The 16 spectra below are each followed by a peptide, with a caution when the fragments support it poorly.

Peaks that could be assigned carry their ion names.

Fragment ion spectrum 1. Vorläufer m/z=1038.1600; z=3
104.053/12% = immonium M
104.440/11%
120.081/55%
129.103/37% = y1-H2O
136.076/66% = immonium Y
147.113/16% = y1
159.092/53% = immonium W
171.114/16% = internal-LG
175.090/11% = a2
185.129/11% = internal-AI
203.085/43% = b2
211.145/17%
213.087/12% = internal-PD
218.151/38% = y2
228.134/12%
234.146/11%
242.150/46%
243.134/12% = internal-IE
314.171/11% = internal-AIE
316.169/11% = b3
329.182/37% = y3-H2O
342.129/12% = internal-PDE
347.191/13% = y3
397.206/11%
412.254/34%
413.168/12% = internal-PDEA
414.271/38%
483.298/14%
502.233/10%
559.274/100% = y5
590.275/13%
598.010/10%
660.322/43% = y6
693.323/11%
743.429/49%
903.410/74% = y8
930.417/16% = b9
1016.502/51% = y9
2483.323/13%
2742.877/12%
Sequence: MAIEADLEGYVNYIWN(+0.98)NVLGWTPDEAK
Posterior probability: 25%
Other candidates: MAIEADLEGYVNYIWNNVLGWTPDEAK at M+1 (25%); MAIEADLEGYVN(+0.98)YIWNNVLGWTPDEAK (20%); MAIEADLEGYVNYIWNN(+0.98)VLGWTPDEAK (20%)
Source protein: S-adenosyl-L-methionine-dependent methyltransferase (NCU04907, Q7S3W0) | Location: 320-346 | Measured neutral mass: 3111.458 Da

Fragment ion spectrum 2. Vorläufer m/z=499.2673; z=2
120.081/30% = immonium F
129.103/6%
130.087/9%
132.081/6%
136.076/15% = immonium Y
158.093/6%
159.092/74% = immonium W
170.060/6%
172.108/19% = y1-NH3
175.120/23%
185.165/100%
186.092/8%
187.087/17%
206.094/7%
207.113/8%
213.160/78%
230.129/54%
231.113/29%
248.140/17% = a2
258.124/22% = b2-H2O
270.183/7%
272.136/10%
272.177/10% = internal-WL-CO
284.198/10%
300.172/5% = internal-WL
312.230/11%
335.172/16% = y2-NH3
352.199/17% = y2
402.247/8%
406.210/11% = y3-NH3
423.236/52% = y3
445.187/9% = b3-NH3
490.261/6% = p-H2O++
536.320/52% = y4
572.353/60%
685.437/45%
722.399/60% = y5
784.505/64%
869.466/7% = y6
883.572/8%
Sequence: QFWLAYR(+14.02)
Posterior probability: 45%
Measured neutral mass: 996.520 Da

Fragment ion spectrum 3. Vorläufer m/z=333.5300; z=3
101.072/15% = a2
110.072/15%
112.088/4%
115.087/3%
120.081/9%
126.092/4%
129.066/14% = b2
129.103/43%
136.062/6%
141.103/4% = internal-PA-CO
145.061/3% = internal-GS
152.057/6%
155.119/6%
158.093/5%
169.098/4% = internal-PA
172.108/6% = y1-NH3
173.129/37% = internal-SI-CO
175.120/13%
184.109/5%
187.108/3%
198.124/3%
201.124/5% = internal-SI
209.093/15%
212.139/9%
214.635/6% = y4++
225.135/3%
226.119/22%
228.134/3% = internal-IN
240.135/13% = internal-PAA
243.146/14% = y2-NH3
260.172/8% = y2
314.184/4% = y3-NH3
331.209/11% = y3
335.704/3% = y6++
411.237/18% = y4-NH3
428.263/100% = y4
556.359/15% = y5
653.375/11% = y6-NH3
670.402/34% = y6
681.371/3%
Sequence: AGSINKPAAR(+14.02)
Posterior probability: 55%
Measured neutral mass: 997.568 Da

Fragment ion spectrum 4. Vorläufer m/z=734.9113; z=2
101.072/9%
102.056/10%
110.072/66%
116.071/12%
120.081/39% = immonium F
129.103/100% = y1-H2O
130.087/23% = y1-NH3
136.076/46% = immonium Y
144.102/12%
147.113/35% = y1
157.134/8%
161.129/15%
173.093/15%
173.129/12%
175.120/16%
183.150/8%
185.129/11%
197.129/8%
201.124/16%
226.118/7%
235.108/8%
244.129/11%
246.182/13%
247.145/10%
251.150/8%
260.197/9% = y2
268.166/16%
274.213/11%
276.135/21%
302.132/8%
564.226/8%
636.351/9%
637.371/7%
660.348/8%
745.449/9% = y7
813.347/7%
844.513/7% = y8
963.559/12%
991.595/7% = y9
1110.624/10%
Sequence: KYDAFVASE(+14.02)ALIK
Posterior probability: 35%
Measured neutral mass: 1467.808 Da

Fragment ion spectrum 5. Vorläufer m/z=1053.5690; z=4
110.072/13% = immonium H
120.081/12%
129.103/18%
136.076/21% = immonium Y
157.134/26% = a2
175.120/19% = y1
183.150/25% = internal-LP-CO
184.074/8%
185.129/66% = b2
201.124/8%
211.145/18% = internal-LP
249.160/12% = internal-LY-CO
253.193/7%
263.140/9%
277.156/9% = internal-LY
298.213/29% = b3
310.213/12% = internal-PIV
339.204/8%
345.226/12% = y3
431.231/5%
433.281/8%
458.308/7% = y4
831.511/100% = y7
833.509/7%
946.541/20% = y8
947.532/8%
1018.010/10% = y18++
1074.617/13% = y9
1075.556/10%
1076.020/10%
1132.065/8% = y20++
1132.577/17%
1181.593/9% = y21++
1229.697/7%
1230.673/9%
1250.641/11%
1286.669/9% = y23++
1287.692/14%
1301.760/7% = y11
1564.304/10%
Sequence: LALYTAAAGIHPDKTLPIVLDC(+57.02)GTANETNLKDPLYLGLR at M+3
Posterior probability: 85%
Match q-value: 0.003 | Source protein: NADP-dependent malic enzyme (NCU03651, V5IL35) | Location: 422-460 | Measured neutral mass: 4210.247 Da (M+3 peak)

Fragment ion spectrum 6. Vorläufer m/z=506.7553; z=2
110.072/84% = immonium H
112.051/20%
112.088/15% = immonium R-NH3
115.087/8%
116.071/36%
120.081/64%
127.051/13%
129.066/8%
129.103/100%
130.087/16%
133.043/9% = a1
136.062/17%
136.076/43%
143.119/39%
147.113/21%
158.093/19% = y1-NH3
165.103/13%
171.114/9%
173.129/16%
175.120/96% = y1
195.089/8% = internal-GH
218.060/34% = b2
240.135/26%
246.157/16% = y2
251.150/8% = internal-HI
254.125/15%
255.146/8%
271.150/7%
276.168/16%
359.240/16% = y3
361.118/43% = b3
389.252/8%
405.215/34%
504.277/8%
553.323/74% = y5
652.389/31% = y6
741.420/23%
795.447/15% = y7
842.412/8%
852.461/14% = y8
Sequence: C(+57.02)GE(+14.02)VGHIAR
Posterior probability: 90%
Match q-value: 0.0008 | Measured neutral mass: 1011.496 Da

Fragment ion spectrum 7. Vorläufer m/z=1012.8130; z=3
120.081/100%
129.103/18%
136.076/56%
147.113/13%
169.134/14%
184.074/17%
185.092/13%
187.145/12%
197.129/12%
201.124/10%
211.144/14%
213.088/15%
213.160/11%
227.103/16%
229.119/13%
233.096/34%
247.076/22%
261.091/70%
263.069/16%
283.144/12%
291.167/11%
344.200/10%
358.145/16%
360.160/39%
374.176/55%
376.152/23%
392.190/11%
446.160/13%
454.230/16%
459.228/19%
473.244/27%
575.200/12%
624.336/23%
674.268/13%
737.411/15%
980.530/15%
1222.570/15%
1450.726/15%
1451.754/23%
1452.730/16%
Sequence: no reliable match
Measured neutral mass: 3035.417 Da

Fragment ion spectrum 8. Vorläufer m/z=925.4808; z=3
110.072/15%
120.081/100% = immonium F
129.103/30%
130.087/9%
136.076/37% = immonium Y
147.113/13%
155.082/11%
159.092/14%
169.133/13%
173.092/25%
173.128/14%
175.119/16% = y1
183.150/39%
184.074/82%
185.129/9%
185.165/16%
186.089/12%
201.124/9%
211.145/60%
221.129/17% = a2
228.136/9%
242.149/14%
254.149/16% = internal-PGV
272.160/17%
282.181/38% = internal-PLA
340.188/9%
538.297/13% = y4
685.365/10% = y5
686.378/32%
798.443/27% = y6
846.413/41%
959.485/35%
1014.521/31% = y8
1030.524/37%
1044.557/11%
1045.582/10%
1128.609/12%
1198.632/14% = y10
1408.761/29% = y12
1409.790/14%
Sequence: TFSMQGTASSPGVIPLAITDIFSYIR at M+2
Posterior probability: 85%
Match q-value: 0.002 | Source protein: Kinesin-like protein KIP2 (NCU02626, Q7SDI4) | Location: 303-328 | Measured neutral mass: 2773.421 Da (M+2 peak)

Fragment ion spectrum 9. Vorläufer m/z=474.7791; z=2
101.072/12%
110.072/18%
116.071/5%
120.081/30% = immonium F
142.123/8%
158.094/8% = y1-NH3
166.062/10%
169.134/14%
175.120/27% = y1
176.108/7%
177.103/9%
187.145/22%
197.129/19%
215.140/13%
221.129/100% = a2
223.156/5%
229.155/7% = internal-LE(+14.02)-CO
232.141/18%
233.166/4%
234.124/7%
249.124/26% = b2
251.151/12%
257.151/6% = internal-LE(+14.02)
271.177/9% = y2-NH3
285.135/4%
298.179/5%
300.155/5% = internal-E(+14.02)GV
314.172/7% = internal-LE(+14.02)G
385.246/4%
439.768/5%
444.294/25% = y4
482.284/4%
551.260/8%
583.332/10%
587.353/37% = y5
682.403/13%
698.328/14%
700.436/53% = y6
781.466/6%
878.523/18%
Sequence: TFLE(+14.02)GVIR
Posterior probability: 90%
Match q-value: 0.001 | Source protein: Histone H4 (hH4-1, P04914) | Location: 61-68 | Measured neutral mass: 947.544 Da

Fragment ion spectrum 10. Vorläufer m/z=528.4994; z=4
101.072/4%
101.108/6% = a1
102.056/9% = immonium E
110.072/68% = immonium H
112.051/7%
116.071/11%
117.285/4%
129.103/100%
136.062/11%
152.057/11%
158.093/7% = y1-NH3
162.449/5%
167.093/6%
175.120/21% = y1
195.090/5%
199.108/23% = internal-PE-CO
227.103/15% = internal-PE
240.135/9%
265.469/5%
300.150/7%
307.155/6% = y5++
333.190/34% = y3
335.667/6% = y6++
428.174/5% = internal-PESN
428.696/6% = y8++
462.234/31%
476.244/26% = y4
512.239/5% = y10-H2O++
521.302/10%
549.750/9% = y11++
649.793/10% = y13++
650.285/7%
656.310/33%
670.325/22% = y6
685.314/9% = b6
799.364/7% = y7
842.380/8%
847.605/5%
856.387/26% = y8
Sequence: KPESNEKAEGANGEGHE(+14.02)GTR
Posterior probability: 85%
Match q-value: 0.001 | Source protein: Grp1p (NCU07735, Q7S8Q6) | Location: 129-148 | Measured neutral mass: 2109.968 Da

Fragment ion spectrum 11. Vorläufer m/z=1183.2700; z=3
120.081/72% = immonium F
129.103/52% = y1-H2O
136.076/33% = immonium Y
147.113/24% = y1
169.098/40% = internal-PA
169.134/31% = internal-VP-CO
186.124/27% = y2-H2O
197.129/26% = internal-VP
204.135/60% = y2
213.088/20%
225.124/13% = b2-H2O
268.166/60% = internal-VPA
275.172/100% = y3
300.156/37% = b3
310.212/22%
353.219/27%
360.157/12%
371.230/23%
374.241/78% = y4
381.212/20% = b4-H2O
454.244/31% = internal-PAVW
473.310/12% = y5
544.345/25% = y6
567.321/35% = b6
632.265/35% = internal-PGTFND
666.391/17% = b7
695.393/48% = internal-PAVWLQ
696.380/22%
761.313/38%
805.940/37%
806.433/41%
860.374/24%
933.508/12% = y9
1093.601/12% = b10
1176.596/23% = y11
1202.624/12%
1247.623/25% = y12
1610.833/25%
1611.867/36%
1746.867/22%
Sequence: ELGVPAVWLQPGTFNDEVLAYANENFQAVVAGK at M+1
Posterior probability: 80%
Other candidates: ELGVPAVWLQPGTFN(+0.98)DEVLAYANENFQAVVAGK (5%)
Source protein: CoA-binding domain-containing protein (NCU06615, Q7S9Q0) | Location: 147-179 | Measured neutral mass: 3546.788 Da (M+1 peak)

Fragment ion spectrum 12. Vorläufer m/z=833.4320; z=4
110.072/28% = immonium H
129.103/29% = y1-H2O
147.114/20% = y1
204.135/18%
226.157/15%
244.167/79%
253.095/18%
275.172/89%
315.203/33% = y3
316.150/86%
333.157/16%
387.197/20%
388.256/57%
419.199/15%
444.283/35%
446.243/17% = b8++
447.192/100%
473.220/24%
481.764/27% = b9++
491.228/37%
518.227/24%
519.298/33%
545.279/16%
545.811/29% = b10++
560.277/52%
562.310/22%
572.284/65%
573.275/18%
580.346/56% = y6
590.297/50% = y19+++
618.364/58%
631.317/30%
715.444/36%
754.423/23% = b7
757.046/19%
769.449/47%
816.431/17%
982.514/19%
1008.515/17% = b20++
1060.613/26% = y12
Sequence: RASKPVDHAKPTEAAADAAQHDPVAAAAPPAPAK at M+3
Posterior probability: 80%
Other candidates: RASKPVDHAKPTEAAADAAQ(+0.98)HDPVAAAAPPAPAK at M+2 (10%)
Source protein: Uncharacterized protein (NCU04843, V5IKW1) | Location: 27-60 | Measured neutral mass: 3329.699 Da (M+3 peak)

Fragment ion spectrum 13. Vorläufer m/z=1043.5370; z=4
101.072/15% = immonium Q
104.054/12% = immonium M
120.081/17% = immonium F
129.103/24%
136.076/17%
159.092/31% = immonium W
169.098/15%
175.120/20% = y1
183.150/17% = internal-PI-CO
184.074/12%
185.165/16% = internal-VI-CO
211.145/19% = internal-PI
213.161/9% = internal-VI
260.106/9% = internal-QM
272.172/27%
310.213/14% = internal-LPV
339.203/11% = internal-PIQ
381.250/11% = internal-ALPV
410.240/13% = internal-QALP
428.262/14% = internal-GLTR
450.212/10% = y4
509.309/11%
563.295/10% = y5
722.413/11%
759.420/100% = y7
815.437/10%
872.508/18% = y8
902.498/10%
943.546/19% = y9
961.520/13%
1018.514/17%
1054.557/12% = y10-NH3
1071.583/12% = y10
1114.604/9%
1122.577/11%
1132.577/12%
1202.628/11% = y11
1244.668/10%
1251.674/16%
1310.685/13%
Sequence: WSQC(+57.02)GLTRPILDTIESLGFEKPTPIQMQALPVIMSGR at M+1
Posterior probability: 30%
Other candidates: WSQ(+0.98)C(+57.02)GLTRPILDTIESLGFEKPTPIQMQALPVIMSGR (15%); WSQC(+57.02)GLTRPILDTIESLGFEKPTPIQ(+0.98)MQALPVIMSGR (10%)
Measured neutral mass: 4170.119 Da (M+1 peak)

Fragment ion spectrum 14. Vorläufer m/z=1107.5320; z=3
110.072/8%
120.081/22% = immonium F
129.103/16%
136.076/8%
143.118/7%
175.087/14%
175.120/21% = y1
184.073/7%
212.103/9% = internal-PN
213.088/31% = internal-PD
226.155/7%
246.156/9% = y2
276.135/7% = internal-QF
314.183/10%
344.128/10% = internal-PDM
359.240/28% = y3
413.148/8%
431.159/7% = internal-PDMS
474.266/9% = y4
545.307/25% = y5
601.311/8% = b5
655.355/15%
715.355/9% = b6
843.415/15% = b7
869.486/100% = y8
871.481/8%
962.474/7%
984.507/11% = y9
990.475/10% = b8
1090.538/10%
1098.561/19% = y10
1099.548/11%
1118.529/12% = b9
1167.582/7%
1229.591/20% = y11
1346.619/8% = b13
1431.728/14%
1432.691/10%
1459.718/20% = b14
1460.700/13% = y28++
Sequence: LREMANQFQGGGGLPDMSSLMNDPNIADLAR at M+2
Posterior probability: 99%
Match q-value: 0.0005 | Source protein: Hsc70 cochaperone (NCU10273, A7UWE4) | Location: 318-348 | Measured neutral mass: 3319.574 Da (M+2 peak)

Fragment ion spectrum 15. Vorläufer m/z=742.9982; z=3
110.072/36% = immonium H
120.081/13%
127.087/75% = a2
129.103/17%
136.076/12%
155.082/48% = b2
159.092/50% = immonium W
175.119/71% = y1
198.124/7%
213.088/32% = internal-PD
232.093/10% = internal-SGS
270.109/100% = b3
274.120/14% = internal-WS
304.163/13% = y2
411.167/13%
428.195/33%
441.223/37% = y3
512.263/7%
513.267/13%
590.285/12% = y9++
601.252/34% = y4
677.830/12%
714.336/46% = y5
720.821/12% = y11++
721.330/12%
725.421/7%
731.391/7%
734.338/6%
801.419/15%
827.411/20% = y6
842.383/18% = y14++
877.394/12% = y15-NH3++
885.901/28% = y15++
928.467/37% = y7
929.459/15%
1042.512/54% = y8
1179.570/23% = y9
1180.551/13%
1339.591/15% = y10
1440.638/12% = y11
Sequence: GPDWSGSVTC(+57.02)HNTILC(+57.02)HER at M+1
Posterior probability: 99%
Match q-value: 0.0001 | Source protein: asparagine synthase (glutamine-hydrolyzing) (NCU04303, Q1K728) | Location: 31-49 | Measured neutral mass: 2225.973 Da (M+1 peak)

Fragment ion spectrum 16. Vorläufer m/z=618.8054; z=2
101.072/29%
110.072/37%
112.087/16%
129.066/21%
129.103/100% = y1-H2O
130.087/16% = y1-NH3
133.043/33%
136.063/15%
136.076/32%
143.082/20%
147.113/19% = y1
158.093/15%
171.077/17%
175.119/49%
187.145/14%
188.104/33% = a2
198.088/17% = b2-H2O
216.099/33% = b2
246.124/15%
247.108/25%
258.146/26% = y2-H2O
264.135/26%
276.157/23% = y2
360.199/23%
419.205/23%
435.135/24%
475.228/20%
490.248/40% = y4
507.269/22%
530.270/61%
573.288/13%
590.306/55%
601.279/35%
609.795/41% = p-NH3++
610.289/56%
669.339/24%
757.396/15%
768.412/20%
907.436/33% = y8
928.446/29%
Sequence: NTLSDSKVDEK at M+1
Posterior probability: 99%
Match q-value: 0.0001 | Source protein: Heat shock 70 kDa protein (hsps-1, Q01233) | Location: 550-560 | Measured neutral mass: 1235.596 Da (M+1 peak)

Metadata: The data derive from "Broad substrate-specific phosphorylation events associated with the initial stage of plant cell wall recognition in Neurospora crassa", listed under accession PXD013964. Taxonomy: Neurospora crassa. Recorded for this sample: strain: FGSC 2489; genotype: wild type; medium: Vogel's salts, pre-grown on 2% sucrose; treatment: cellobiose; dose: 0.5%; time: 2 minute. Proteins were proteolysed with trypsin. The mass spectrometer was Q Exactive.